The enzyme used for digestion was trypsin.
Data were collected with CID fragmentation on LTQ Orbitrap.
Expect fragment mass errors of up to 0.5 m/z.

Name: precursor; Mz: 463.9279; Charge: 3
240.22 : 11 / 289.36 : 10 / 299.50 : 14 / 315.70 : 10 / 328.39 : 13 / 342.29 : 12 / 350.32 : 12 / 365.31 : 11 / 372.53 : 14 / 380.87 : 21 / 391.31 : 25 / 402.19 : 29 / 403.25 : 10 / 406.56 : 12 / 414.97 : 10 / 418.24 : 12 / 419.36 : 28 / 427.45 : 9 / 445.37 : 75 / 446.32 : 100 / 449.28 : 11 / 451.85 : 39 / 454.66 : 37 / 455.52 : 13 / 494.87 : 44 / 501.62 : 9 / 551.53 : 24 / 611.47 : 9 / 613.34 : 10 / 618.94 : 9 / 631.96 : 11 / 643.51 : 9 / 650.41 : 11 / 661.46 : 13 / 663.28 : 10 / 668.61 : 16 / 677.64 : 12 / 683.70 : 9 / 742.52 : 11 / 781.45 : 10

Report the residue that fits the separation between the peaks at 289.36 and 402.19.
Observed 112.83, residue mass 113.08, matched to leucine or isoleucine (L/I).

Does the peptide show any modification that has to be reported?
No, none to report.

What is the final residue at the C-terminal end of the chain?
Arginine, symbol R.

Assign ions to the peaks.
289.36 is y2+, 365.31 is y6++, 380.87 is b7++, 402.19 is y3+, 403.25 is y3+ isotope, 414.97 is y7++, 445.37 is b8++, 494.87 is b9++, 551.53 is b10++, 613.34 is y5-NH3+, 661.46 is b6+

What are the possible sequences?
VFESVVVEVLNR
Est. probability: 99%
Alternatives: none found

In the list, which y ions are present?
y2, y3, y6 and y7.

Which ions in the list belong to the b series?
b6, b7, b8, b9 and b10.